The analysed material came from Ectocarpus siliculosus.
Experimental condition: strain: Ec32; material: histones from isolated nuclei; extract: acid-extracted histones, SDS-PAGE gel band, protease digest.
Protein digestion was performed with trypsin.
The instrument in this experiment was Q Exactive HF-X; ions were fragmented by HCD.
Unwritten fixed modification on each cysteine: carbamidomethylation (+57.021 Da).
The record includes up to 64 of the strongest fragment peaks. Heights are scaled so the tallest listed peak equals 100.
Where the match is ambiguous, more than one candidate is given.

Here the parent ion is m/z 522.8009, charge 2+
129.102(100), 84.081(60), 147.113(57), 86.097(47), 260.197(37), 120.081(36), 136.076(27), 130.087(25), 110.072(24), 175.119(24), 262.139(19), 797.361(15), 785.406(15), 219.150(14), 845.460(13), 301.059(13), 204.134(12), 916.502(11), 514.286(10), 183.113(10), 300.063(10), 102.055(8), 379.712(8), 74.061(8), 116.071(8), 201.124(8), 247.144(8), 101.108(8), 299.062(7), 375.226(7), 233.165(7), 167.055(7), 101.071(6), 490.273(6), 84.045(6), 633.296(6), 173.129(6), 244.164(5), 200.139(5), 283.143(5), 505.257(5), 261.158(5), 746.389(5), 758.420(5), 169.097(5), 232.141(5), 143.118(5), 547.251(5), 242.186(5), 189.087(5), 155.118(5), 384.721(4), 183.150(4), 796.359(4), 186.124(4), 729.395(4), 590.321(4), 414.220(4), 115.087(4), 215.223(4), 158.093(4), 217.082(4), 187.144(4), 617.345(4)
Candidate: KAVELEDIK
Assignment confidence: 99%
PTMs: none
Elemental formula: C46H81N11O16
Precursor error: +0.9 ppm
From protein: Clathrin assembly complex, medium subunit (APM4, D7FLA6)
Observed mass: 1043.587 Da
Ion assignments: 84.045 Imm-E-18, 84.081 Imm-K-17, 86.097 Imm-L/I, 101.108 a1, 102.055 Imm-E, 129.102 y1-18, 130.087 y1-17, 147.113 y1, 183.113 b2-17, 200.139 b2, 242.186 y2-18, 260.197 y2, 375.226 y3, 514.286 p-17^2+, 617.345 y5, 746.389 y6, 785.406 b7, 845.460 y7, 916.502 y8